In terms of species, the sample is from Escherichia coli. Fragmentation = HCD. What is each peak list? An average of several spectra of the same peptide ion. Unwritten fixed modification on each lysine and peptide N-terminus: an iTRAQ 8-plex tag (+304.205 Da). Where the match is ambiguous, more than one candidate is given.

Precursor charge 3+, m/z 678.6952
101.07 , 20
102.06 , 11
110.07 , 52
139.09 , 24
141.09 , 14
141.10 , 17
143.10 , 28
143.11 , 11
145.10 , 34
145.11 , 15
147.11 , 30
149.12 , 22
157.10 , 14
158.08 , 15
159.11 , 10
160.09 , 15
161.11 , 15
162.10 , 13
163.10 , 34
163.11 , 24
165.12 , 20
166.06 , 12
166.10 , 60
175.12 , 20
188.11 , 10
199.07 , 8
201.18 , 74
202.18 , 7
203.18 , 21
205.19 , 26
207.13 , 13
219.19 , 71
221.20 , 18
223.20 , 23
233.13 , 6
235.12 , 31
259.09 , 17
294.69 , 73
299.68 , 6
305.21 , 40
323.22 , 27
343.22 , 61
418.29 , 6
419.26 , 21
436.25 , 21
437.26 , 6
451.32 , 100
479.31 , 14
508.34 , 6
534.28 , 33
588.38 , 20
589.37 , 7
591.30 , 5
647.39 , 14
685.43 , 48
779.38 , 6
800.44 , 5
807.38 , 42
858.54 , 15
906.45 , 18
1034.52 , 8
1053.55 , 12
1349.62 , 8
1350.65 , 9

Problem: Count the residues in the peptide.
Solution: A total of 13 residues.

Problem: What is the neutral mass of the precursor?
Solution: Taking the proton mass 1.00728 off the m/z and then multiplying by 3 gives 2033.064 Da.

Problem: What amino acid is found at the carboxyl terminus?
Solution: Lysine, symbol K.

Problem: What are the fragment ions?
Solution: 451.32 [y1]; 588.38 [y2]; 294.69 [y2++]; 685.43 [y3]; 343.22 [y3++]; 419.26 [b1]; 534.28 [b2]; 591.30 [b3]; 807.38 [b5]; 906.45 [b6]; 779.38 [a5]; 101.07 [imm Q]; 102.06 [imm E]; 110.07 [imm H]; 305.21 [whole tag]; 589.37 [y2 iso1]

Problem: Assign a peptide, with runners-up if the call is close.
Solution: NN(deam)GSEVQSLDPHK
P(correct): 98%